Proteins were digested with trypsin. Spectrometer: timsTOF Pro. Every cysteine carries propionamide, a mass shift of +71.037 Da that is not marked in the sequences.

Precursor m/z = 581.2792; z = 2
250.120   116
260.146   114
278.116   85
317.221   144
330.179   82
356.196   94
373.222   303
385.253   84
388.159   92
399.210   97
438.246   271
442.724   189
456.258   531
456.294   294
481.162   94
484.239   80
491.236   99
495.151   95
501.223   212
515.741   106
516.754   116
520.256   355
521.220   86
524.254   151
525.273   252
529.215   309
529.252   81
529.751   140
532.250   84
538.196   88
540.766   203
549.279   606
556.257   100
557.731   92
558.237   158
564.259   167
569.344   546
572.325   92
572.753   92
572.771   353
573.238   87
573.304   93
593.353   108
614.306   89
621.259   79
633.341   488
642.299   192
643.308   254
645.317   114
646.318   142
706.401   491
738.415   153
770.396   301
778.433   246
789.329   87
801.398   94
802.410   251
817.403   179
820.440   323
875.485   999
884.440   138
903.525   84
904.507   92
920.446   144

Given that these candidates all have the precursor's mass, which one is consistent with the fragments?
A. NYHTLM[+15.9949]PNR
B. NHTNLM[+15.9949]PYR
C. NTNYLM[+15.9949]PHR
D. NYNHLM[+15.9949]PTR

The answer is D.

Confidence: confident, 99%
Fragment ions:
373.222,y3
520.256,y4
633.341,y5
770.396,y6
884.440,y7
442.724,y7^2
524.254,y8^2
278.116,b2
529.215,b4
642.299,b5
789.329,b6
356.196,y3-NH3
456.258,y4-CH4SO
569.344,y5-CH4SO
706.401,y6-CH4SO
820.440,y7-CH4SO
515.741,y8-NH3^2
250.120,a2
501.223,a4
614.306,a5
549.279,p-CH4SO^2
572.771,p-NH3^2